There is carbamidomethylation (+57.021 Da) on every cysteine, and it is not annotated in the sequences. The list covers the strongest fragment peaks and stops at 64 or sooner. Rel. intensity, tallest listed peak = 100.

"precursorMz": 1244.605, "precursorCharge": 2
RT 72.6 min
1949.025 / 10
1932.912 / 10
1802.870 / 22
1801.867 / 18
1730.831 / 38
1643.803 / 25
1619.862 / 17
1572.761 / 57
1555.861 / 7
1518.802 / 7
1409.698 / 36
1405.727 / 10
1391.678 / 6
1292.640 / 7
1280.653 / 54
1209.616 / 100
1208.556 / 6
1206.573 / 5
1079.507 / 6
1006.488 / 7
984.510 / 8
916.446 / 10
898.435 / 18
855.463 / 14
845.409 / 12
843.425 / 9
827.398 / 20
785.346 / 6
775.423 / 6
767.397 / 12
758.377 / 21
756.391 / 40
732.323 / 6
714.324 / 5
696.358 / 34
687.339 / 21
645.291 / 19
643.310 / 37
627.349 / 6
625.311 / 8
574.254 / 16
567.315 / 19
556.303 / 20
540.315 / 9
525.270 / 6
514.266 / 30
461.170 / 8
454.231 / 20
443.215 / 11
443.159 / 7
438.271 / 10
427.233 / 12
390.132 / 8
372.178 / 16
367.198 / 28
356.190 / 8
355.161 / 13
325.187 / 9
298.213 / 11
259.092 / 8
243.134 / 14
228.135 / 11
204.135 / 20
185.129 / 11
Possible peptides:
#1 ALIEEMASAYEAPQEVIEFYGK, 99%
Modifications: none
Intensity explained: 78%
Cleavages seen: 17 of 21
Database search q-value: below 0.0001
Source protein: Trigger factor (tig, Q7N0L2)
Location: 369-390
Organism: Photorhabdus laumondii
Observed mass: 2487.195 Da
Residues whose order the peaks leave open: A1-L2, P13-Q14, G21-K22
Annotation: 185.129 b2, 204.135 y2, 243.134 internal-IE, 259.092 internal-EE, 298.213 b3, 355.161 internal-PQE, 367.198 y3, 372.178 internal-IEE, 390.132 internal-EEM, 454.231 internal-PQEV, 461.170 internal-EEMA, 514.266 y4, 556.303 b5, 567.315 internal-PQEVI, 643.310 y5, 687.339 b6, 696.358 internal-PQEVIE, 756.391 y6, 758.377 b7, 827.398 b8-H2O, 845.409 b8, 855.463 y7, 898.435 b9-H2O, 916.446 b9, 984.510 y8, 1079.507 b10, 1208.556 b11, 1209.616 y10, 1280.653 y11, 1391.678 y12-H2O, 1409.698 y12, 1572.761 y13, 1643.803 y14, 1730.831 y15, 1801.867 y16, 1802.870 y16 isotope, 1932.912 y17

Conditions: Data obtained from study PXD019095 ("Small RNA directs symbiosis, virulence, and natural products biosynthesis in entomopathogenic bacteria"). Species: Photorhabdus laumondii. For digestion, trypsin was used. Acquisition was done on Q Exactive.